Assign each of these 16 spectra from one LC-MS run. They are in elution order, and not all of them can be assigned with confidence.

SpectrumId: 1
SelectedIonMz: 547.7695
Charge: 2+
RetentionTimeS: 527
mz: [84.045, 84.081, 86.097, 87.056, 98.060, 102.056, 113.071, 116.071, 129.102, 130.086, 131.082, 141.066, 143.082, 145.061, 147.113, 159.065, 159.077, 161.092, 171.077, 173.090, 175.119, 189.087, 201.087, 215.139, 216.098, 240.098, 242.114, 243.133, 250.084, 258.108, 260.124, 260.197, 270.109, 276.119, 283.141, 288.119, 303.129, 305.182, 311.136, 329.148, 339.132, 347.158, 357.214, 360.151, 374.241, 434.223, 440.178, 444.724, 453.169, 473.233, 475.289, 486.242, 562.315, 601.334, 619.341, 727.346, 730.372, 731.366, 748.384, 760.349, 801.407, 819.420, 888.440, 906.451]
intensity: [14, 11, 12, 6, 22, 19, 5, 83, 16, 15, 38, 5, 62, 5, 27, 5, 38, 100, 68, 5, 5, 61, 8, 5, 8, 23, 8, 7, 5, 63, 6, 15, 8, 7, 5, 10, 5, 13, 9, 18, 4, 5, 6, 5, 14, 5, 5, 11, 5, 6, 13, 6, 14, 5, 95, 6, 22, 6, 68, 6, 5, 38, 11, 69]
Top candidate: no reliable match
Neutral mass: 1093.524 Da

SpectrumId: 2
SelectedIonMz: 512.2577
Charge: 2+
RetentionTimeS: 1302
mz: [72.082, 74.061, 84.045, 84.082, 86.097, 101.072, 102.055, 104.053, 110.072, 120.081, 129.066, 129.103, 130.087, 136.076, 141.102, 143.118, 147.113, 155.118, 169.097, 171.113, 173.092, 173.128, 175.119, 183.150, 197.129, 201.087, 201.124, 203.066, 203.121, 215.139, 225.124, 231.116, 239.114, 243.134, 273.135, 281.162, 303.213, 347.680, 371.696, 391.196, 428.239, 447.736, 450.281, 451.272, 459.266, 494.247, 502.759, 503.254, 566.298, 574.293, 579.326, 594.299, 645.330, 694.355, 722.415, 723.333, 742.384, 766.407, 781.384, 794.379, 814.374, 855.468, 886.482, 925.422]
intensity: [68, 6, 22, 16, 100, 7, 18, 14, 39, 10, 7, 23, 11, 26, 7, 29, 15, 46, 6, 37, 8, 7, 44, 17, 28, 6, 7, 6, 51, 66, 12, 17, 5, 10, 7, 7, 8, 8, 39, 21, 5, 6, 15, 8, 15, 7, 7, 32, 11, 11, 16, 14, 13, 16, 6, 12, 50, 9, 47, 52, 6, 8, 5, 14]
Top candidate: no peptide assigned
Neutral mass: 1022.501 Da

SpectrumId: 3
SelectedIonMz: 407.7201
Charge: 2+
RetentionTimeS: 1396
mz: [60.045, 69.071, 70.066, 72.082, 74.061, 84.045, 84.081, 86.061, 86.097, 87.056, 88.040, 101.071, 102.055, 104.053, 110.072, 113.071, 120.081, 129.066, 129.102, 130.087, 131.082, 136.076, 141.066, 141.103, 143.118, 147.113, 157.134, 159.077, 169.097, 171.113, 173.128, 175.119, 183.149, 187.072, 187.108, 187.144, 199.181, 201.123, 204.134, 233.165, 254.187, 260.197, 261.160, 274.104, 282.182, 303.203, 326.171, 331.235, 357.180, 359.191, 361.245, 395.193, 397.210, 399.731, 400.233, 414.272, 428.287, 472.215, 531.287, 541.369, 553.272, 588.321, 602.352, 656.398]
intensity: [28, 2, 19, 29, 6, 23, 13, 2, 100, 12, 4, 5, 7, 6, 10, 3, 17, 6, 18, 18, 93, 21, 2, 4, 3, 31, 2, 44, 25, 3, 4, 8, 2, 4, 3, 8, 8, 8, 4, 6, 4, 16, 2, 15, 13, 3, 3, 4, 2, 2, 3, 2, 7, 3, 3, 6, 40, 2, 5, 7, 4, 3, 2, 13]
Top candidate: DADVPGLK 35%; alternatively none of these 65%
Neutral mass: 813.426 Da
Peak identities: 86.097 = immonium L/I, 159.077 = a2, 147.113 = y1, 72.082 = immonium V, 70.066 = immonium P, 130.087 = y1-NH3, 129.102 = y1-H2O, 260.197 = y2, 274.104 = a3, 84.081 = immonium K-NH3, 414.272 = y4, 187.072 = b2, 88.040 = a1

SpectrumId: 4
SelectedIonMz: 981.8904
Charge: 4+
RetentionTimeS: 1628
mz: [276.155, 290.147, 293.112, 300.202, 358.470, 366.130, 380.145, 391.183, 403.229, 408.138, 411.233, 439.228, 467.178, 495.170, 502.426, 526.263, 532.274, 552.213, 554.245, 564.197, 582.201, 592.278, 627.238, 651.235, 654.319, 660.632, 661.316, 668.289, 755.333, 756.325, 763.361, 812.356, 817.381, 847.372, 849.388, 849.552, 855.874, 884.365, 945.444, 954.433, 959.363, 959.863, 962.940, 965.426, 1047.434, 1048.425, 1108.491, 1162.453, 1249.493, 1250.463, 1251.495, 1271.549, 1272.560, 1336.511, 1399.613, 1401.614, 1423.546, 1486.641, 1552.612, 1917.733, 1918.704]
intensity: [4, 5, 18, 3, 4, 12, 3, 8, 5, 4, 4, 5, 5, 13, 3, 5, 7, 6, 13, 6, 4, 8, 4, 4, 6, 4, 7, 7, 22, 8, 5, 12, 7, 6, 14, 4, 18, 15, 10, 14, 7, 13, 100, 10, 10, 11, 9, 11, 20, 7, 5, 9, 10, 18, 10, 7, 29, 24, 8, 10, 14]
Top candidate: no reliable match
Neutral mass: 3923.532 Da

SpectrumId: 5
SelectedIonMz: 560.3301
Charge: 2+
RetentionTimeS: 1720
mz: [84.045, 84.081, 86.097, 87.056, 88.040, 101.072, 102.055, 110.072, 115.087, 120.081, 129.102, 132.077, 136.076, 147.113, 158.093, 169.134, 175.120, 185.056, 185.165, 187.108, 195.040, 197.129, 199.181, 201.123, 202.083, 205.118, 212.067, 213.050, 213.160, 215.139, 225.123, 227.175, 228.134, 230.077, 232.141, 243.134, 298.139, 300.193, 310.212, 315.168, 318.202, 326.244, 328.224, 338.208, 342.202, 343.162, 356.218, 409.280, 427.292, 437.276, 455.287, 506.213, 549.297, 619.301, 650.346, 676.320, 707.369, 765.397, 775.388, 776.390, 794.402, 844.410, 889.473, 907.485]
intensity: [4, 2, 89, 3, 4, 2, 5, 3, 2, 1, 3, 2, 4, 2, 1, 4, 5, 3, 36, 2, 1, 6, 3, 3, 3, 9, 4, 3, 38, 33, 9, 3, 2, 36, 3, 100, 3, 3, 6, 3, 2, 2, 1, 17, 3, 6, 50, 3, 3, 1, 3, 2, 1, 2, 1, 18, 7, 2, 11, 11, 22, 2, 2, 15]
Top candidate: no reliable match
Neutral mass: 1118.646 Da
Seems to contain ions of: DNIVGLNC(cam)GR, 2+, precursor 559.28. Ions: 175.120 = y1, 230.077 = b2, 232.141 = y2, 343.162 = b3, 506.213 = y4, 619.301 = y5, 676.320 = y6, 775.388 = y7

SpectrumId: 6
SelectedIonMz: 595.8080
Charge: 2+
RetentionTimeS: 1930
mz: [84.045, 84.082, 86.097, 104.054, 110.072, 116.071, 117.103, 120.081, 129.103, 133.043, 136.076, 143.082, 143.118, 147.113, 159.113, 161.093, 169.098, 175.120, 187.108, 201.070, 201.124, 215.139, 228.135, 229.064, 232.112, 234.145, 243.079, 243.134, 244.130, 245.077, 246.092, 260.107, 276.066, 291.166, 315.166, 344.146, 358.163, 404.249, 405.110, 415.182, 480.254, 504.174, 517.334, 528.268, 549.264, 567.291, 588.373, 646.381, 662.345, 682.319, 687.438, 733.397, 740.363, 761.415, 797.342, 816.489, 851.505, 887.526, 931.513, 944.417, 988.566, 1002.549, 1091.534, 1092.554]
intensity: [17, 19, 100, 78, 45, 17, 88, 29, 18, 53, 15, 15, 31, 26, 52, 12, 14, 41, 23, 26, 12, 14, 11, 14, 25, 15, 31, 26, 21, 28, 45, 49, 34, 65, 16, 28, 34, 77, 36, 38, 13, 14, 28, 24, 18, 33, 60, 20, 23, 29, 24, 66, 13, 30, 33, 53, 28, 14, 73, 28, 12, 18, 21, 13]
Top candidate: not identified
Neutral mass: 1189.601 Da
Seems to contain ions of: SVGAIVITGSER, 2+, precursor 594.84. Ions: 175.120 = y1, 187.108 = b2, 244.130 = b3, 315.166 = b4, 549.264 = y5, 662.345 = y6, 761.415 = y7

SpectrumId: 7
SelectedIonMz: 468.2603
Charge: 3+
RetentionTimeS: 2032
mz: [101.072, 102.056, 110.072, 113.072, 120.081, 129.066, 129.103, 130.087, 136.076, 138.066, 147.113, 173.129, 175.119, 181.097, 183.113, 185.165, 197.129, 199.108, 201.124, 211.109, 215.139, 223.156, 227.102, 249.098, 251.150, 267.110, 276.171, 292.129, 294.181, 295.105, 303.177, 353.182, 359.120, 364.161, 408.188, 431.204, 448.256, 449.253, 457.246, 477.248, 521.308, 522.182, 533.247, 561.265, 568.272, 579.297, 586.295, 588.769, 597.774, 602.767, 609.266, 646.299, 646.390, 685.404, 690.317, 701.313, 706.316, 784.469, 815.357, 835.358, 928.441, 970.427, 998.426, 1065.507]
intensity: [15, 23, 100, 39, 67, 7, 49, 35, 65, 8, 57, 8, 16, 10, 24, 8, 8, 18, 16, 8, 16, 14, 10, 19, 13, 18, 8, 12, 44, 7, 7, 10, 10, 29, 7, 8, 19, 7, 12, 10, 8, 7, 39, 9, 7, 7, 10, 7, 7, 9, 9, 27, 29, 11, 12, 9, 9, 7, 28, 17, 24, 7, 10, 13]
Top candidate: unknown
Neutral mass: 1401.759 Da
Seems to contain ions of: IPEHINDEYFK, 3+, precursor 468.90. Ions: 147.113 = y1, 294.181 = y2, 457.246 = y3, 477.248 = b4, 701.313 = y5, 815.357 = y6, 928.441 = y7, 1065.507 = y8

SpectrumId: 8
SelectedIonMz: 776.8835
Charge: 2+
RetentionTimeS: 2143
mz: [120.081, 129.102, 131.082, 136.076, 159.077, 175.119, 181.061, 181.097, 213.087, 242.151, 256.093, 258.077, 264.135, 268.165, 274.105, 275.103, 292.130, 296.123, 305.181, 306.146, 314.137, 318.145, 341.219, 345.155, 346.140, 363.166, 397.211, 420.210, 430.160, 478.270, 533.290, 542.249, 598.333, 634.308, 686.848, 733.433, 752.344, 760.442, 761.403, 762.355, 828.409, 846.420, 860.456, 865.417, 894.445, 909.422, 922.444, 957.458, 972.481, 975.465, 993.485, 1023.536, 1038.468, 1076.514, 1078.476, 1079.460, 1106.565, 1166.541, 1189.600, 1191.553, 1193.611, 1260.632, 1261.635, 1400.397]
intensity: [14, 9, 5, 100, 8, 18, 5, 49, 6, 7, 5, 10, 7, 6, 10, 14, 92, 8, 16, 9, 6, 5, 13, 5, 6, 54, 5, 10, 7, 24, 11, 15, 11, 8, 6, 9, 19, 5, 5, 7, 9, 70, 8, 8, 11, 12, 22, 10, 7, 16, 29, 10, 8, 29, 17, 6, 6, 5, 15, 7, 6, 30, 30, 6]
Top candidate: no confident match
Neutral mass: 1551.752 Da
Seems to contain ions of: YQALTEPSELDTGK, 2+, precursor 776.38. Ions: 292.130 = b2, 305.181 = y3, 363.166 = b3, 420.210 = y4, 533.290 = y5, 846.420 = y8, 975.465 = y9, 1076.514 = y10, 1189.600 = y11, 1260.632 = y12

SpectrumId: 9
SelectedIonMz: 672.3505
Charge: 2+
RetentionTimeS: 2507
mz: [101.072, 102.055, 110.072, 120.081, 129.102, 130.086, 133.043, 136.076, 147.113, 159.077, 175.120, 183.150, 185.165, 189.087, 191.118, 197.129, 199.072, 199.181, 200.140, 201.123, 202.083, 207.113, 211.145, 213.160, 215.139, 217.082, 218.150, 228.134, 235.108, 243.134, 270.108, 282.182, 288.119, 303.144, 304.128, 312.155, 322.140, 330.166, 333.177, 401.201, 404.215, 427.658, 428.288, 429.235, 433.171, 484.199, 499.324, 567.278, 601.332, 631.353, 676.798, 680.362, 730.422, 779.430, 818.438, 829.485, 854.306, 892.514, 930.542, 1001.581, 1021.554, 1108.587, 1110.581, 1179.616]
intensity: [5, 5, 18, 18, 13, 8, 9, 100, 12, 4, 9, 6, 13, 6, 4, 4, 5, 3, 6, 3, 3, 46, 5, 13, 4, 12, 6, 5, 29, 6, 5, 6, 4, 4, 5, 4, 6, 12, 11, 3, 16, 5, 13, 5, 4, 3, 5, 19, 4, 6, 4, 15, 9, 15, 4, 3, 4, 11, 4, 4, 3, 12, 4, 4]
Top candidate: unidentified
Neutral mass: 1342.686 Da

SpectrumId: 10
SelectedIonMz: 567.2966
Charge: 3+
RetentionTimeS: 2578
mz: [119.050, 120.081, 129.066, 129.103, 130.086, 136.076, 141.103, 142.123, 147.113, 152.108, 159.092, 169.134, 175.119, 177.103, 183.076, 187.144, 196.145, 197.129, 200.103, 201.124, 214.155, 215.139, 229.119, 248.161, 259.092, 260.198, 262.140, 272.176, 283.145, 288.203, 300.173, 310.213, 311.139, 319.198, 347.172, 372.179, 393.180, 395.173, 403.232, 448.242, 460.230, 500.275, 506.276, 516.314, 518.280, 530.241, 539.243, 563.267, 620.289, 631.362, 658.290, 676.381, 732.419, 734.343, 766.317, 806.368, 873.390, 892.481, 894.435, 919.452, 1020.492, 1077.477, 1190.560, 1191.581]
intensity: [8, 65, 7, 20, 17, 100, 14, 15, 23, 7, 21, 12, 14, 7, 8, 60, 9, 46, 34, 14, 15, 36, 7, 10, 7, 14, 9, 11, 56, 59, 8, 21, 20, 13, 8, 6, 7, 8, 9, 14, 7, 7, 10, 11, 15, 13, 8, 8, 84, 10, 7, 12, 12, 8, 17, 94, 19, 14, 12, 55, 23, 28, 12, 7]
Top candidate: unidentified
Neutral mass: 1698.868 Da
Seems to contain ions of: YFAQIGFSQQHMDK, 3+, precursor 567.27. Ions: 147.113 = y1, 262.140 = y2, 311.139 = b2, 393.180 = y3, 530.241 = y4, 873.390 = y7, 1077.477 = y9, 1190.560 = y10

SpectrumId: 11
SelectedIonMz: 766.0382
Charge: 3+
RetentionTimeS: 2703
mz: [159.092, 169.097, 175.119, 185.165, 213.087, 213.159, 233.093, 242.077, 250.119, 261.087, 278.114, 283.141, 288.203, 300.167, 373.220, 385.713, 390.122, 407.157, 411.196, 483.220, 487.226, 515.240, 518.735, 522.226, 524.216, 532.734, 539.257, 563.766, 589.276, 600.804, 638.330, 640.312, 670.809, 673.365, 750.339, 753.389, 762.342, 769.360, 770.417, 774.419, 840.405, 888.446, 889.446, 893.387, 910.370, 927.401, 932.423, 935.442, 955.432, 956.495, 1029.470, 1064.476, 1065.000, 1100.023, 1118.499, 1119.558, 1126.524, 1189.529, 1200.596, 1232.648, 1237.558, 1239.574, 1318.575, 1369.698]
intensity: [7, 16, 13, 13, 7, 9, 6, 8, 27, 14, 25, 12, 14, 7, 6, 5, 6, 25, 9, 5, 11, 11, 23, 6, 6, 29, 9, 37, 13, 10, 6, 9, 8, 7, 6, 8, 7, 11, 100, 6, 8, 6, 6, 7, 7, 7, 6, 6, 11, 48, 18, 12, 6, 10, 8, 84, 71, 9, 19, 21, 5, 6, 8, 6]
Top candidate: unknown
Neutral mass: 2295.093 Da
Seems to contain ions of: NYEPPYEFQMSK, 2+, precursor 766.84. Ions: 278.114 = b2, 407.157 = b3, 640.312 = y5, 769.360 = y6, 932.423 = y7, 1029.470 = y8, 1126.524 = y9

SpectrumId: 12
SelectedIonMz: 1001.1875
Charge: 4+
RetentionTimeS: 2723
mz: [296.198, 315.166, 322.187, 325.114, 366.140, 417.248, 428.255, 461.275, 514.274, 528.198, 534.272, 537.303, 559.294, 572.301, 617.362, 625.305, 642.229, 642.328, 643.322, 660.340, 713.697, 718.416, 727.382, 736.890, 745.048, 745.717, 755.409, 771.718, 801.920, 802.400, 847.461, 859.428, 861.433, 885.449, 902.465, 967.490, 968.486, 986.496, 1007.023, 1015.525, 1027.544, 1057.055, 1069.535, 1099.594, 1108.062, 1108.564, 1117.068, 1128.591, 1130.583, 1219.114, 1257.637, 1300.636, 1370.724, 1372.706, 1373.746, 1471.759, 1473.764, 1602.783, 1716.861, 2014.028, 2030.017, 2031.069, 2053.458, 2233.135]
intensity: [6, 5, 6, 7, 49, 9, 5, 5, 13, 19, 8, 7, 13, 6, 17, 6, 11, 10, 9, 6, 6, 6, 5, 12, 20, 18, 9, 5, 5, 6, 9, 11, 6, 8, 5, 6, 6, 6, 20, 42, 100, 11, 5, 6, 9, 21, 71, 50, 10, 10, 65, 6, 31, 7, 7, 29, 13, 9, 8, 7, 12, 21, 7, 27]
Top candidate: not identified
Neutral mass: 4000.721 Da

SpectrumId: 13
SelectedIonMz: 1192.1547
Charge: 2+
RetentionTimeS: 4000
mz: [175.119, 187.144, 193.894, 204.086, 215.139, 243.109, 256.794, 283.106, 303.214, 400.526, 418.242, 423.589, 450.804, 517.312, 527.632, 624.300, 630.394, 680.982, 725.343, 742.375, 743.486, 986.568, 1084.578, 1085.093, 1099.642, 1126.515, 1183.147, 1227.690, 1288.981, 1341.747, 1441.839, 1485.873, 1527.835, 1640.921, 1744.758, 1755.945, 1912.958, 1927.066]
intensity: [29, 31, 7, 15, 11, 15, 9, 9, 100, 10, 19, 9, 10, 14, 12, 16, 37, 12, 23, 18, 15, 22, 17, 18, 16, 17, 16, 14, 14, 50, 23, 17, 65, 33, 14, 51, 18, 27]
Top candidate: not identified
Neutral mass: 2382.295 Da

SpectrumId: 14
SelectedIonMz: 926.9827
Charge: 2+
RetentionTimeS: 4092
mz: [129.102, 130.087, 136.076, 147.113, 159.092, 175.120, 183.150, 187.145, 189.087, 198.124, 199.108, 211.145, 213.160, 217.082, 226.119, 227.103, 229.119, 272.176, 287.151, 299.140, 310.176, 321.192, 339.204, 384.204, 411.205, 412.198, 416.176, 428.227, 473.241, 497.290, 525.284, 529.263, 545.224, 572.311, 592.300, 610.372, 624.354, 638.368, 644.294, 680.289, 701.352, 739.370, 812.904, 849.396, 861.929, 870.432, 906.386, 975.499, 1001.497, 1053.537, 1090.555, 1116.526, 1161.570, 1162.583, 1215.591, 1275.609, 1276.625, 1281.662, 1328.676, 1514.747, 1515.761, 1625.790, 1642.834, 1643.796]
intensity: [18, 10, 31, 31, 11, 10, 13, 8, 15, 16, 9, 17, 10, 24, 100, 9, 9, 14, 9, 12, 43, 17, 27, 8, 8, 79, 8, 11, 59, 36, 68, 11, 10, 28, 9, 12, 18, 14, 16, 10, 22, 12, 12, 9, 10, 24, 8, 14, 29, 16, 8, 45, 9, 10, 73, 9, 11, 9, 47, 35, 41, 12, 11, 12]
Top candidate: unassigned
Neutral mass: 1851.951 Da

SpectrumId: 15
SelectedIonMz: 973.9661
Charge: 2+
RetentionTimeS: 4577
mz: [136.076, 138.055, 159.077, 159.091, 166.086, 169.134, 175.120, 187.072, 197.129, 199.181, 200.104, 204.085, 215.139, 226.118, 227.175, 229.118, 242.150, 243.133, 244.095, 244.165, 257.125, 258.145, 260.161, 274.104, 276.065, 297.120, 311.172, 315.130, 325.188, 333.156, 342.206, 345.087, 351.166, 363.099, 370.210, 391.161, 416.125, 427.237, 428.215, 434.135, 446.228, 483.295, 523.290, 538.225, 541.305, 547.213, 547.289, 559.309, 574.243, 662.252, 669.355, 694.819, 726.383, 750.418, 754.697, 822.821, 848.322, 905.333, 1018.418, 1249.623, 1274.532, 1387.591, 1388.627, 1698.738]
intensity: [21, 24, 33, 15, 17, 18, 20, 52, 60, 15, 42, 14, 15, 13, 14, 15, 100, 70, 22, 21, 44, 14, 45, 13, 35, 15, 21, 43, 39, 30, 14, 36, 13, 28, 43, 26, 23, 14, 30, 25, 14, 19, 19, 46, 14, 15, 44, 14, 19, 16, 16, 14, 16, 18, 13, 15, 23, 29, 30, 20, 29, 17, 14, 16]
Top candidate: no reliable match
Neutral mass: 1945.918 Da

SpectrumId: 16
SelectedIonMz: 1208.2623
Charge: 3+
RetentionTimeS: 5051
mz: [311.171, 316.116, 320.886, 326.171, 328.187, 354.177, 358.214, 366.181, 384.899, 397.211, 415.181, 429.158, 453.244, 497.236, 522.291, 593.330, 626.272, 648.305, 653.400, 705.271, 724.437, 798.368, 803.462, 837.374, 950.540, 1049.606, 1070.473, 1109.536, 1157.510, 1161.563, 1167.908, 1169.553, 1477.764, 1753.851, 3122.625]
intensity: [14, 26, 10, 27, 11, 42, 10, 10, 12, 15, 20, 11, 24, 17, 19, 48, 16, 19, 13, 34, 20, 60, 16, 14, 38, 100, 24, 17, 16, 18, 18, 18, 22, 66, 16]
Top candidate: not identified
Neutral mass: 3621.765 Da

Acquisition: Protein cleavage by trypsin. Method used for fragmentation: HCD.